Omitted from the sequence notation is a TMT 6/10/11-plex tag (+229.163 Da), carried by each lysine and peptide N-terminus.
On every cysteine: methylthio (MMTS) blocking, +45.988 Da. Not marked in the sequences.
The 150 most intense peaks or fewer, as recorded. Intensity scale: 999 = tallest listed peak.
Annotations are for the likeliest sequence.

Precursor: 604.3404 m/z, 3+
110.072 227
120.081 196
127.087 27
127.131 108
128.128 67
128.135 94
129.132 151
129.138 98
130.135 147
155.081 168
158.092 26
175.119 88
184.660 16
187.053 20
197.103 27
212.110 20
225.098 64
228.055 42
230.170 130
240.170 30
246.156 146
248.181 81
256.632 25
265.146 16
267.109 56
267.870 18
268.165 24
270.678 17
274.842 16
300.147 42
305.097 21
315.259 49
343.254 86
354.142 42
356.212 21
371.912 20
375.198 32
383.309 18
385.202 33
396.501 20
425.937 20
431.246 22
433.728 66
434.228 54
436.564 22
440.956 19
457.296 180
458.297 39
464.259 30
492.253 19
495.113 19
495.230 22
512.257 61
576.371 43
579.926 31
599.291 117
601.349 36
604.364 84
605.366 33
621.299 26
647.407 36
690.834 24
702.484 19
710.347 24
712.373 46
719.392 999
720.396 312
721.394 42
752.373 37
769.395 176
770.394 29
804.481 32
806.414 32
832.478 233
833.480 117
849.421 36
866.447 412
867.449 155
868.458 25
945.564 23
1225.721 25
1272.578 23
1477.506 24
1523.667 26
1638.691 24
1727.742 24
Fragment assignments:
175.119 → y1
246.156 → y2
375.198 → y3
512.257 → y4
256.632 → y4^2
599.291 → y5
300.147 → y5^2
712.373 → y6
769.395 → y7
385.202 → y7^2
866.447 → y8
433.728 → y8^2
343.254 → b1
457.296 → b2
719.392 → b4
832.478 → b5
945.564 → b6
158.092 → y1-NH3
495.230 → y4-NH3
752.373 → y7-NH3
849.421 → y8-NH3
315.259 → a1
576.371 → a3
804.481 → a5
127.087 → int(PG-CO)
155.081 → int(PG)
197.103 → int(SH-CO)
225.098 → int(SH)
267.109 → int(HE)
268.165 → int(LPG)
354.142 → int(SHE)
492.253 → int(PGLSH)
621.299 → int(PGLSHE)
110.072 → imm H
120.081 → imm F
230.170 → whole tag
127.131 → reporter ion
128.128 → reporter ion
128.135 → reporter ion
129.132 → reporter ion
129.138 → reporter ion
130.135 → reporter ion
434.228 → y8^2 M+1
458.297 → b2 M+1
720.396 → b4 M+1
721.394 → b4 M+2
770.394 → y7 M+1
833.480 → b5 M+1
867.449 → y8 M+1
868.458 → y8 M+2
Peptide call: LNFDLLPGLSHEAR, probability 99%
Chemical formula: C79[13C]4H132N21[15N]O23
Mass error: +2.9 ppm
Cleavages seen: 12 of 13
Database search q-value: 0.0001

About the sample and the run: Source organism: Oryctolagus cuniculus. Conditions of this sample: strain: New Zealand White; material: left ventricular myocardium; tmt channels: daunorubicin-treated and saline control, 3 animals each. Digestion was done with trypsin. Spectra from Q Exactive, fragmentation method HCD.